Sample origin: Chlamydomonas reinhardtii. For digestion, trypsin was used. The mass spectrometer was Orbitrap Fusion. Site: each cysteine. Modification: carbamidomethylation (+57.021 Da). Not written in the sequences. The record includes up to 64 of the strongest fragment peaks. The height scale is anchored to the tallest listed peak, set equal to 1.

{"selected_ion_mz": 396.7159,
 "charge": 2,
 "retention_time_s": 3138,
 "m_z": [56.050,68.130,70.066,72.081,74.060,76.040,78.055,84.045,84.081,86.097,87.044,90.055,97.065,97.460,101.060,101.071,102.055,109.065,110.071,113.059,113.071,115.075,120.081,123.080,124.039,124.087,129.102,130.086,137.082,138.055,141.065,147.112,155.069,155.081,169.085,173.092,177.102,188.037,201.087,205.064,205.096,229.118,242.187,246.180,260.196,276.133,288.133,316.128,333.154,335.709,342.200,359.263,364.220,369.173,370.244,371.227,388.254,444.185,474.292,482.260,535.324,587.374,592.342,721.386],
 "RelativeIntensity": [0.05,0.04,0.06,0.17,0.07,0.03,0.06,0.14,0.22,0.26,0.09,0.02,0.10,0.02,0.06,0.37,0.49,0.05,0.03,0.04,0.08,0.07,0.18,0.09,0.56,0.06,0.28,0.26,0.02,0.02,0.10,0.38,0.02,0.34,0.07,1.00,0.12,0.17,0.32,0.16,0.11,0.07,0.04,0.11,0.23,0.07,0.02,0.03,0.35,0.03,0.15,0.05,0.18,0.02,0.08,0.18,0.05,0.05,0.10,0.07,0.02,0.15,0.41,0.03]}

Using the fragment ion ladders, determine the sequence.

The precursor m/z of 396.7159 at charge 2+ translates to a neutral mass of 791.417 Da.

y series, reading in from the C-terminus, initial value water plus a proton (19.018):
y1 147.112: +128.094 = K
y2 260.196: +113.084 = L/I
y3 388.254: +128.058 = Q
y4 535.324: +147.070 = F
y5 592.342: +57.018 = G
y6 721.386: +129.044 = E
Whole peptide (MH+) minus the last y ion: 71.04 = A

The peptide AEGFQLK is the match, with a theoretical mass of 791.418 Da. The steps do not tell L from I, so the letters chosen there are not shown by the ladders.

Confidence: secure, 99%
Identified fragments:
84.045: Imm-E-H2O
84.081: Imm-K-NH3
86.097: Imm-L/I
101.071: Imm-Q
102.055: Imm-E
120.081: Imm-F
129.102: y_1-H2O
130.086: y_1-NH3
147.112: y_1
173.092: a_2
201.087: b_2
242.187: y_2-H2O
260.196: y_2
333.154: internal-GFQ
370.244: y_3-H2O
371.227: y_3-NH3
388.254: y_3
535.324: y_4
592.342: y_5
721.386: y_6